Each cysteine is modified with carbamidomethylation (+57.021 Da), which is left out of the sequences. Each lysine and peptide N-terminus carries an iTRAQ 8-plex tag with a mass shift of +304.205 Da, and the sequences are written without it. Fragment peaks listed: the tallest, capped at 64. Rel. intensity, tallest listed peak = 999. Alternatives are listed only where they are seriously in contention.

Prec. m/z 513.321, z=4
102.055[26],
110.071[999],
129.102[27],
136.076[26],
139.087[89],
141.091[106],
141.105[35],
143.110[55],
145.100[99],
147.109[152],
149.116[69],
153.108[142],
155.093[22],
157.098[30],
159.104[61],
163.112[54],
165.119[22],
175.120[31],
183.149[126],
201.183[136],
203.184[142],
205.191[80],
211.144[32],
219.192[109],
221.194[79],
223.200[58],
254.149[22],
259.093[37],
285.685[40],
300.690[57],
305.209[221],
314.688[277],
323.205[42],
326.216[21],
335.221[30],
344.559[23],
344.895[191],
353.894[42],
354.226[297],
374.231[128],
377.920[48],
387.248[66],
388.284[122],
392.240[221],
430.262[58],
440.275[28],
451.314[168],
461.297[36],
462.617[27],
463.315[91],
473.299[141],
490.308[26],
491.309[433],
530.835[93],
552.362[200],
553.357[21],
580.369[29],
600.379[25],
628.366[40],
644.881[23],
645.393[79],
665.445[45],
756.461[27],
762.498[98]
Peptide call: SVHKVEPITK
Confidence: 0.99
Modifications: only the fixed ones
Molecular formula: C72[13C]21H160N23[15N]3O24
Matched intensity: 58%
Bond coverage: 9 of 9
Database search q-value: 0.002
Peak labels:
  110.071 H immonium
  491.309 b2+
  354.226 b4+++
  314.688 b3++
  305.209 cleaved tag
  392.240 b1+
  552.362 y2+
  451.314 y1+
  473.299 b2-H2O+
  183.149 int(PI-CO)
  762.498 y4+
  530.835 b4++
  463.315 a2+
  387.248 b5+++
  430.262 b6+++
  665.445 y3+
  628.366 b3+
  211.144 int(PI)
  580.369 b5++
  462.617 b7+++
  102.055 E immonium

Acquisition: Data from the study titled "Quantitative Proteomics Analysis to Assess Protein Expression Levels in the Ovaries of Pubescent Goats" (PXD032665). Origin (species): Capra hircus. Experimental condition: strain: Anhui white goat; material: ovary; itraq mix: prepubertal and pubertal ovaries. Peptides were generated by digestion with trypsin. Tandem mass spectra were obtained on Q Exactive HF.